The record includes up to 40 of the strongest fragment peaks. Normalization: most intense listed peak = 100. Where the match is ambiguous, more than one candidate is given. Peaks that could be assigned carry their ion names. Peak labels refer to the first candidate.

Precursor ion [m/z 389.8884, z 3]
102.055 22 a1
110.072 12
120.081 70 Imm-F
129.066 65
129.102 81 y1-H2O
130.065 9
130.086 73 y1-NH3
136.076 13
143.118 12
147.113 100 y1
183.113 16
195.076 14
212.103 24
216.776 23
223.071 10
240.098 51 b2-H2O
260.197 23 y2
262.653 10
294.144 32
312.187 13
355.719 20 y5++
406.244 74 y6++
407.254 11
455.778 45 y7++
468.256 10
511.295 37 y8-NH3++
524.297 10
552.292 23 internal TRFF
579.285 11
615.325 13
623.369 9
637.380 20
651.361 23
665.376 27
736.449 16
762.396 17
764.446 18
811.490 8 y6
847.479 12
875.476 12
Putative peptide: EQVTRFFLK
Reliability: almost certain
Modifications: none; Elemental formula: C55H86N14O14; Monoisotopic mass: 1166.6448 Da; Precursor error: -1.2 ppm; Bond coverage: 5 of 8; Protein's organism: Mus musculus; Observed mass: 1166.643 Da

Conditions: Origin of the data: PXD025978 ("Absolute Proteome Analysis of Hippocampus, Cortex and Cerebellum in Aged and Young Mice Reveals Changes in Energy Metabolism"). Sample species: Mus musculus. Label-free total protein approach proteomics comparing young (1 month) and aged (22 month) mouse brains. Hippocampus, frontal cortex and cerebellum from five animals per age group were analysed to assess age-related changes in energy metabolism and neurotransmission proteins. Protease for the digest: trypsin. The spectra come from Q Exactive HF, and fragmentation was by HCD.